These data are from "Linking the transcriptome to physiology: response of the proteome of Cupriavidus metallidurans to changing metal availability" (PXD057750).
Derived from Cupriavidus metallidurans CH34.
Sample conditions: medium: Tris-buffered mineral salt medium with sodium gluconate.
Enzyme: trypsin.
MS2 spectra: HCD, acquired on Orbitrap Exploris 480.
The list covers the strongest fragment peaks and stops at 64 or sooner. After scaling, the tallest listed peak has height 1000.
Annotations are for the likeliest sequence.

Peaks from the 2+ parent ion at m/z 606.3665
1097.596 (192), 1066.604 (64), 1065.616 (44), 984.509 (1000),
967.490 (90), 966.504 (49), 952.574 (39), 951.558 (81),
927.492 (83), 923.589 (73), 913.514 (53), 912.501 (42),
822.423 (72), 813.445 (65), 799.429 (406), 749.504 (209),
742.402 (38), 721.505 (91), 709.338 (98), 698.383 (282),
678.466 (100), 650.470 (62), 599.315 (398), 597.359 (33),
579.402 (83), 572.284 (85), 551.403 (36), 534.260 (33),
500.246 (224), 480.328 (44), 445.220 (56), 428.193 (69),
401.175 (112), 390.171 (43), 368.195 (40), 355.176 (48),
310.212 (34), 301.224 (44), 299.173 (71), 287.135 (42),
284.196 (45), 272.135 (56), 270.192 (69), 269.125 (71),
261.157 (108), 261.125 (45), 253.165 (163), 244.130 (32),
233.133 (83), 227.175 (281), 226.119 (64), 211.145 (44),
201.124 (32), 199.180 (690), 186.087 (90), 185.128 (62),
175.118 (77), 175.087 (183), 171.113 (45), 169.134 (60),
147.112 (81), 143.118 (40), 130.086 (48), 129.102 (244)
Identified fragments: {"129.102": "y1-H2O", "130.086": "y1-NH3", "147.112": "y1", "244.130": "y2-NH3", "253.165": "b2-NH3", "261.157": "y2", "270.192": "b2", "445.220": "y3-H2O", "480.328": "b4", "534.260": "y4", "551.403": "a5", "579.402": "b5", "597.359": "p-H2O(2+)", "650.470": "a6", "678.466": "b6", "721.505": "a7", "749.504": "b7", "1065.616": "b9"}
Match: LRPIVVAW(ox)NK 0.40